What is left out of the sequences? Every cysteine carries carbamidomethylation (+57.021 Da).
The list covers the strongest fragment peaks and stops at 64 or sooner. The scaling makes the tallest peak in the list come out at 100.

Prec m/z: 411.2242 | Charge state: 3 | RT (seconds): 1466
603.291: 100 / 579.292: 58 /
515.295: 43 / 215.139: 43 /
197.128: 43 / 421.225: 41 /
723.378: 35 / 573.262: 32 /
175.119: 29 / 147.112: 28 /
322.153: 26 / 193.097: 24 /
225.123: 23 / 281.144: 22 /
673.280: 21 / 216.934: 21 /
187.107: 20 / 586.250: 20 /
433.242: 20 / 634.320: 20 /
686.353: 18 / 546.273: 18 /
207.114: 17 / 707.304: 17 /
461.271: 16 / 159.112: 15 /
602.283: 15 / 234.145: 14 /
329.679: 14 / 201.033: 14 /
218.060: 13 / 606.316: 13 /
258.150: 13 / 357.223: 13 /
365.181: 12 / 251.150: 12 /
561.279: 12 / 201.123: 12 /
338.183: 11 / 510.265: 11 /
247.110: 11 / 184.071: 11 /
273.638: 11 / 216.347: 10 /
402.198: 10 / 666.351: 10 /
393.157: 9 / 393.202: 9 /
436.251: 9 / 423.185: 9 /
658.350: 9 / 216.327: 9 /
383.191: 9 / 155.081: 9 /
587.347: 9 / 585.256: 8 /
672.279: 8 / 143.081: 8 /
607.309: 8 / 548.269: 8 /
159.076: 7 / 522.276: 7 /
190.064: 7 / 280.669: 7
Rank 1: ASREEILAQSK (probable, 90%)
Chemical formula: C51H90N16O19
Monoisotopic mass: 1230.6568 Da
Precursor error: -4.9 ppm
Matched intensity: 11%
Bonds covered: 6 of 10
Observed mass: 1230.651 Da
Peak annotations:
147.112: y1
159.076: b2
234.145: y2
433.242: y4
573.262: b5
658.350: a6
686.353: b6

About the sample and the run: Organism(s): Bos taurus. The sample: material: testes parenchyma. Proteolytic enzyme: trypsin. Spectra were acquired by HCD fragmentation; the instrument was Q Exactive.